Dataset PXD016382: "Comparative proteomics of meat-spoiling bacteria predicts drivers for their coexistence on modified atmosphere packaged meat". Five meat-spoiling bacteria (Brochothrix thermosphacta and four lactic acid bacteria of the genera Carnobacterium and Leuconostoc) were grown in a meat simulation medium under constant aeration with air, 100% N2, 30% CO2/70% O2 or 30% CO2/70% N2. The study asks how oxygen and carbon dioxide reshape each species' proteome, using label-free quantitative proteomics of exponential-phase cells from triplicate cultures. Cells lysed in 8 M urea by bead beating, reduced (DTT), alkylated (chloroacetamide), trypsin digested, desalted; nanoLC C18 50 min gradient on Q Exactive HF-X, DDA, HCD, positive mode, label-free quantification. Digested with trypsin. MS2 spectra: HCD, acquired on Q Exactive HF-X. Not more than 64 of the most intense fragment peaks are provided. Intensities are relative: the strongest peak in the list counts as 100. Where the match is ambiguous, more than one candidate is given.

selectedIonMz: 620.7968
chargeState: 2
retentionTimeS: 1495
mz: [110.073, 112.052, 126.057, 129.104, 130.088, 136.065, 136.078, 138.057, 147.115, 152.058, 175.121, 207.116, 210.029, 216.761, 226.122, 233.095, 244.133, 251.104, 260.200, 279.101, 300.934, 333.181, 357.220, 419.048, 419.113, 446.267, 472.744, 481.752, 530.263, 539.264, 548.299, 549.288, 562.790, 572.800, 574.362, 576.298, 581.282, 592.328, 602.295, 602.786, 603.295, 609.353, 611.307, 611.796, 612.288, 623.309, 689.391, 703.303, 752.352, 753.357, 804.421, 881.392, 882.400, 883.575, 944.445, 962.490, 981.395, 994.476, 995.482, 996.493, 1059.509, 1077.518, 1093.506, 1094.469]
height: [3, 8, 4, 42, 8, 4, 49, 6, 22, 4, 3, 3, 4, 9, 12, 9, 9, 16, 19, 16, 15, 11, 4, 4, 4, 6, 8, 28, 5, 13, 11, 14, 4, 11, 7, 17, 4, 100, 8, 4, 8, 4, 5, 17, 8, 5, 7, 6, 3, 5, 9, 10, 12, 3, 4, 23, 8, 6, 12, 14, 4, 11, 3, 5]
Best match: YDGTN[+0.9840]DKGELK [moderate]; or YDGTN[+0.9840]DKGEIK [very low]
Fragment matches for the leading candidate: y1-H2O (129.104); y1-NH3 (130.088); Imm-Y (136.078); y1 (147.115); a2 (251.104); y2 (260.200); b2 (279.101); y4 (446.267); y9-H2O 2+ (472.744); y9 2+ (481.752); y10-H2O 2+ (530.263); y10 2+ (539.264); y5 (574.362); precursor-H2O 2+ (611.796); precursor-NH3 2+ (612.288); y6 (689.391); y7 (804.421); y9 (962.490); b9 (981.395); y10-H2O (1059.509); y10 (1077.518); b10 (1094.469)